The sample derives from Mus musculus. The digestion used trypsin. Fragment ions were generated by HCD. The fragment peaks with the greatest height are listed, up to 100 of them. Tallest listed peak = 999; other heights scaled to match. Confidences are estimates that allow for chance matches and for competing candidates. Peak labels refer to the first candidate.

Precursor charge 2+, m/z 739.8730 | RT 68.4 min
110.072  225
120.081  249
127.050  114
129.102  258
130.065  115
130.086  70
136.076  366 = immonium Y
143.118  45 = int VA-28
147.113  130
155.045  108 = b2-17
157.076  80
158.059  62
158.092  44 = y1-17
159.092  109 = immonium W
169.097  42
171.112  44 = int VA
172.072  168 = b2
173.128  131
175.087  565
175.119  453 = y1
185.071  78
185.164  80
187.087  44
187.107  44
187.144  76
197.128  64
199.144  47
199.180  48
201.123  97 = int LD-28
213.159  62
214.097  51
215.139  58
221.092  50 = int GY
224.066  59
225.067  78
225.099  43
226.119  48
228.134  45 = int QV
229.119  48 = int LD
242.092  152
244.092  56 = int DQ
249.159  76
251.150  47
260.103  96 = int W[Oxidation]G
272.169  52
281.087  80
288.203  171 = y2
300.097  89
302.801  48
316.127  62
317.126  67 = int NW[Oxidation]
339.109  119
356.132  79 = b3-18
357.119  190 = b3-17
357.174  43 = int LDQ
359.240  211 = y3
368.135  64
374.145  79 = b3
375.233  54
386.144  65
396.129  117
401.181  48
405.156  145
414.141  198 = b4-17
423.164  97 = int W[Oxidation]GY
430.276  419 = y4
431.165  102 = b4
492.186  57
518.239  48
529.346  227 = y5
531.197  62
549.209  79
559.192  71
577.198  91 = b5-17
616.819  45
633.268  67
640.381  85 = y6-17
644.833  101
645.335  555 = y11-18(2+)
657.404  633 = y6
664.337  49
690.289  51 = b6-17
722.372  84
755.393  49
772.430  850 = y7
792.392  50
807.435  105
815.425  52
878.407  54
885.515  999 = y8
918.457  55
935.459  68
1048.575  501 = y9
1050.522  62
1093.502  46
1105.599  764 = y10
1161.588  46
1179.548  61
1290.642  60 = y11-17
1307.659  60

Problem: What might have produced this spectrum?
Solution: GNW[Oxidation]GYLDQVAALR
P(correct): 90%

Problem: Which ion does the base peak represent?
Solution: m/z 885.515 is labelled y8, which refers to the last 8 residues (LDQVAALR), charge 1+.

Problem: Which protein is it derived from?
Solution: Pyrethroid hydrolase Ces2a (Ces2a, Q8QZR3), residues 193 to 205; number of other genes with the same peptide: 2.

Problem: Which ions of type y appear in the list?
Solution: y1, y2, y3, y4, y5, y6, y7, y8, y9 and y10.